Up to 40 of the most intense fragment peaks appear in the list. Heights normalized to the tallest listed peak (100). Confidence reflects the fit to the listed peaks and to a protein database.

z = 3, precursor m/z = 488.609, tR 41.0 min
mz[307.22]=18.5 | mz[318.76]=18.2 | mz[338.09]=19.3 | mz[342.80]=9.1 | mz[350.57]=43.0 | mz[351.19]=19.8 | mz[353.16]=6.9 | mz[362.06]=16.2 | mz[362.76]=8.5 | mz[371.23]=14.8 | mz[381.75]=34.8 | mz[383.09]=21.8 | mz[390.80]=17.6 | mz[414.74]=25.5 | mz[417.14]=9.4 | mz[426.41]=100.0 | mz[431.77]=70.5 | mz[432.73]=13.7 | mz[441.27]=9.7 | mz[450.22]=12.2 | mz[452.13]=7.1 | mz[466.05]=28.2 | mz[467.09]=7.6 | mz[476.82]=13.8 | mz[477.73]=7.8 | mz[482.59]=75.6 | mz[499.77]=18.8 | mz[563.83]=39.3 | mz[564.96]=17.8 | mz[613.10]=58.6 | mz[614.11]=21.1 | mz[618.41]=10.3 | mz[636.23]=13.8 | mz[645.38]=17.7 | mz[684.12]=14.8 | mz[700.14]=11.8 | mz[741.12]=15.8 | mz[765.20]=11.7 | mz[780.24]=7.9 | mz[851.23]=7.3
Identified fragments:
- y2+, 338.09
- y3+, 466.05
- y4+, 613.10
- y4++, 307.22
- y5+, 684.12
- y6+, 741.12
- y6++, 371.23
- y7++, 414.74
- y8++, 450.22
- b4+, 452.13
- b6+, 636.23
- b6++, 318.76
- b7++, 362.06
- b8+, 780.24
- b8++, 390.80
- b9+, 851.23
- b9++, 426.41
- b10++, 499.77
- b11++, 563.83
- b8-H2O++, 381.75
- b9-H2O++, 417.14
- b12++ or y12-H2O++, 645.38
- parent-H2O+++, 482.59
- y3+ 13C, 467.09
- y4+ 13C, 614.11
Proposed peptide: RPVVIASGAFQYR (confidence 99%)
Mods: none
Formula: C67H106N20O17
Calculated mass: 1462.8045 Da
Bonds covered: 8 of 12
Observed mass: 1462.805 Da

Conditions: The protein sample was treated with trypsin for digestion. Fragment ions were generated by CID. Fragment masses are of low resolution, good to about 0.5 m/z.